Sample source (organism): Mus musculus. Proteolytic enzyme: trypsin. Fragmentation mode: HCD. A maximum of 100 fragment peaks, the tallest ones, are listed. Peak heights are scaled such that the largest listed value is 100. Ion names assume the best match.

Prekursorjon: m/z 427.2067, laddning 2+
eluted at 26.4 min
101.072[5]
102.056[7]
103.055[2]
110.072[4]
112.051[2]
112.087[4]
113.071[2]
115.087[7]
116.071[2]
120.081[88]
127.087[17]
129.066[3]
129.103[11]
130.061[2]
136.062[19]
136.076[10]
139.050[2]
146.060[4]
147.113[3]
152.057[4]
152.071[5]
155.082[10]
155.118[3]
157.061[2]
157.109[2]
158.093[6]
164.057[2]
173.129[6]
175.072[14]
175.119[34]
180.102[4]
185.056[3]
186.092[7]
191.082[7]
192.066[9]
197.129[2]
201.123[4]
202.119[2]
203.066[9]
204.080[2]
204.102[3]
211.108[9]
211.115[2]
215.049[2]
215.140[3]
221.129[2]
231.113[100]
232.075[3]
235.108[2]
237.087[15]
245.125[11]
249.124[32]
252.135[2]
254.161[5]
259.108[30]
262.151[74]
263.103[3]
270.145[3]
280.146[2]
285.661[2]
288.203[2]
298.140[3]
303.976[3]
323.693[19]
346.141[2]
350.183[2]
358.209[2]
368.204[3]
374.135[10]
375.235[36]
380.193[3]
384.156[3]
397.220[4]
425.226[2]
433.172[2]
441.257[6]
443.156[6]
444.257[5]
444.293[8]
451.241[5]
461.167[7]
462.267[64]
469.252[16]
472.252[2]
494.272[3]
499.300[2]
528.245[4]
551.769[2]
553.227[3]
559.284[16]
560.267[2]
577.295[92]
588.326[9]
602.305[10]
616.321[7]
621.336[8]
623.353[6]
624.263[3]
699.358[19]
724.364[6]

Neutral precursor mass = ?
852.399 Da. Working: subtract the proton mass 1.00728 from the m/z, then multiply by 2.

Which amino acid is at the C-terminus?
R, arginine.

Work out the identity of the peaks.
175.119 = y(1); 262.151 = y(2); 375.235 = y(3); 462.267 = y(4); 577.295 = y(5); 724.364 = y(6); 157.109 = y(1)-H2O; 158.093 = y(1)-NH3; 245.125 = y(2)-NH3; 358.209 = y(3)-NH3; 444.257 = y(4)-H2O; 559.284 = y(5)-H2O; 560.267 = y(5)-NH3; 280.146 = y(5)-H2O^2; 259.108 = b(2)-H2O; 374.135 = b(3)-H2O; 461.167 = b(4)-H2O; 102.056 = a(1); 249.124 = a(2); 173.129 = int. SI-CO; 175.072 = int. DS-CO; 185.056 = int. DS-H2O; 201.123 = int. SI; 203.066 = int. DS; 235.108 = int. FD-CO; 263.103 = int. FD; 112.087 = Imm-R-NH3; 120.081 = Imm-F

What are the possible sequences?
  EFDSISR	99%

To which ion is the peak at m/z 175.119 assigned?
The ion at m/z 175.119 is y(1), corresponding to the last residue (R), charge 1+.

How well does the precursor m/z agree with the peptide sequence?
m/z (calc) = 427.2061; error = +1.3 ppm.

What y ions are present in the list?
y1, y2, y3, y4, y5 and y6.

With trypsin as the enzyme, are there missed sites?
No.